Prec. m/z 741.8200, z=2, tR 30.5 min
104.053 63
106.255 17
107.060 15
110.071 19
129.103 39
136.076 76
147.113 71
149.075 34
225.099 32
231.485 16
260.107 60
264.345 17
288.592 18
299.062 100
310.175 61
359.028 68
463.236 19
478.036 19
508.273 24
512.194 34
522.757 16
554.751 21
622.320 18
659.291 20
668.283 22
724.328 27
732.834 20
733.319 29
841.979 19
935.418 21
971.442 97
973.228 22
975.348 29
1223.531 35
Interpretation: MQN(deam)HGYENPTYK
ID confidence: secure, 99%
Other possibilities: none found
Mods: deamidation on N3
Calculated monoisotopic mass: 1481.6245 Da
Precursor error: +0.6 ppm
Share of listed intensity explained: 56%
Order not shown by the fragments: M1-Q2, G5-E7, P9-T10
Peak assignments:
imm M: 104.05
imm H: 110.07
y1-H2O: 129.10
imm Y: 136.08
y1: 147.11
b2: 260.11
y2: 310.18
y4: 508.27
b4: 512.19
y9 2+: 554.75
y5: 622.32
parent-NH3 2+: 733.32
y8: 971.44
b8: 975.35
y10: 1223.53

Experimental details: The material is from Homo sapiens. Conditions of this sample: material: cell line. Protease for the digest: trypsin. Peptides were fragmented with HCD.